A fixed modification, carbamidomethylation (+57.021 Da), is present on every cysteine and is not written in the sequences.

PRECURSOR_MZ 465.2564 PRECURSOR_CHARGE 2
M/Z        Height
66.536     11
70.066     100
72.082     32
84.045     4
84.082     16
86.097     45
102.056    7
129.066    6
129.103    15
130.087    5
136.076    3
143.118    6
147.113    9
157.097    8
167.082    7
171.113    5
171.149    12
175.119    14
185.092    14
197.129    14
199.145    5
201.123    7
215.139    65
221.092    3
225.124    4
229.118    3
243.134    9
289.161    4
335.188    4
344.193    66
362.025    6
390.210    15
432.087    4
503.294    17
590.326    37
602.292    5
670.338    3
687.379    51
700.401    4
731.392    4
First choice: EIPSISQR
Confidence: 0.99
Mass error: +0.5 ppm
Protein: Transcriptional regulator, HxlR family (Pden_4164, A1B9N4)
Protein positions: 44-51
Species: Paracoccus denitrificans
Precursor neutral mass: 928.498 Da
Ions assigned: 70.066 (immonium P); 84.045 (immonium E-18); 86.097 (immonium L/I); 102.056 (a1); 157.097 (internal-PS-28); 167.082 (internal-PS-18); 175.119 (y1); 185.092 (internal-PS); 201.123 (internal-SI); 215.139 (a2); 225.124 (b2-18); 243.134 (b2); 335.188 (y6-18^2); 344.193 (y6^2); 390.210 (y3); 503.294 (y4); 590.326 (y5); 687.379 (y6)

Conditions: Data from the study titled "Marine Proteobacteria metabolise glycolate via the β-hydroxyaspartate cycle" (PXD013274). The sample was taken from Paracoccus denitrificans PD1222. Sample details: strain: PD1222; material: cells; time: mid-exponential phase; extract: SDS lysate, tryptic peptides (SP3). Digestion was done with trypsin. Mass spectrometer: Q Exactive.